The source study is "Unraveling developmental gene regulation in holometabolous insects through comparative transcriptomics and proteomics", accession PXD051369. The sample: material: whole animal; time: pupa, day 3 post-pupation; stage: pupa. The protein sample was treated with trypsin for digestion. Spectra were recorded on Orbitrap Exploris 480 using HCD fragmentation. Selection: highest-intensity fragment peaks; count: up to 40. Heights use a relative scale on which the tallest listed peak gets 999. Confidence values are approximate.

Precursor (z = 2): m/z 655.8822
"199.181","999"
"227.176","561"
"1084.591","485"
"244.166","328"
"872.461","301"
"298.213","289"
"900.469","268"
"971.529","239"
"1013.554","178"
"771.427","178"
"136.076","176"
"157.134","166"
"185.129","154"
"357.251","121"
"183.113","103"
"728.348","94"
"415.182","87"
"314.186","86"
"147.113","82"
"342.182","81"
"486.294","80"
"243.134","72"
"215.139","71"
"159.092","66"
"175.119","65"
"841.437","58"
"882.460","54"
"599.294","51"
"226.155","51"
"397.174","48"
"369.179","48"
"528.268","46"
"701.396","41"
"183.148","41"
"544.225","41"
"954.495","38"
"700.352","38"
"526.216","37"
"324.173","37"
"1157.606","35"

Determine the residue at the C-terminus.
Lysine (K)

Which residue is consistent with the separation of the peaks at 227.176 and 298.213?
Gap of 71.037 observed, consistent with residue mass 71.037 for alanine (A).

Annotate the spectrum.
147.113,y1+ +K
244.166,y2+ +P
357.251,y3+ +L
486.294,y4+ +E
771.427,y7+ +N(deam)GI
900.469,y8+ +E
1013.554,y9+ +L
1084.591,y10+ +A
227.176,b2+ +LI
298.213,b3+ +A
226.155,y2-H2O+
882.460,y8-H2O+
199.181,a2+
157.134,int. IA-CO
185.129,int. IA
215.139,int. LE-CO
243.134,int. LE
415.182,int. LEN(deam)G

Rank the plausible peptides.
LIALEN(deam)GIELPK [strong]

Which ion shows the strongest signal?
The peak at m/z 199.181 is a2+: the first 2 residues (LI), charge 1+, minus CO.